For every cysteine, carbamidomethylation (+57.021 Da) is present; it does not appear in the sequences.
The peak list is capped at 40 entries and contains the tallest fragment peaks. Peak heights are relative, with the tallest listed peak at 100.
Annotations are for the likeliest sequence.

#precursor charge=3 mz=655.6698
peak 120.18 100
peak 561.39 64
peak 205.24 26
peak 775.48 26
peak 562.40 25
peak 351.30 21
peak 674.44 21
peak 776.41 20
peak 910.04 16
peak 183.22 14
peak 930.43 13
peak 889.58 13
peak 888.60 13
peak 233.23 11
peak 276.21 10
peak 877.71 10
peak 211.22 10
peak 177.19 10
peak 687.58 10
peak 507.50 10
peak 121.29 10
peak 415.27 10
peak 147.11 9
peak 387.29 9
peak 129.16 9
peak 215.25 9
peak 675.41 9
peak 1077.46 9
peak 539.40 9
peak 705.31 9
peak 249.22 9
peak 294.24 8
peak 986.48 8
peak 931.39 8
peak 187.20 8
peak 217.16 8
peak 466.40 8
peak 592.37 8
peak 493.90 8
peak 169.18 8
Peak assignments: 147.11 [y_1+ +K] | 294.24 [y_2+ +F] | 351.30 [y_3+ +G] | 561.39 [y_5+ +PI] | 674.44 [y_6+ +L] | 775.48 [y_7+ +T] | 888.60 [y_8+ +L] | 205.24 [b_2+ +FG] | 276.21 [b_3+ +A] | 889.58 [b_8+] | 1077.46 [b_10+ +GM] | 129.16 [y_1-H2O+] | 187.20 [b_2-H2O+] | 177.19 [a_2+] | 120.18 [immonium F] | 562.40 [y_5+ iso1] | 675.41 [y_6+ iso1]
Top candidate: FGAM(ox)THDLGMLTLPIGFK, probability 0.80; or FGAMTHDLGM(ox)LTLPIGFK, probability 0.15
Protein: Uncharacterized protein (SPN3US_0214, G5DEV7)
Protein's organism: Salmonella phage

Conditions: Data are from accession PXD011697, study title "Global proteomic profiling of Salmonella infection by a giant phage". In terms of species, the sample is from Salmonella phage SPN3US. Conditions of this sample: material: cells; medium: M9CA medium with glucose. The peptides result from digestion with trypsin. Instrument of acquisition: Orbitrap Fusion Lumos. The fragment scans are low resolution (about ±0.5 m/z).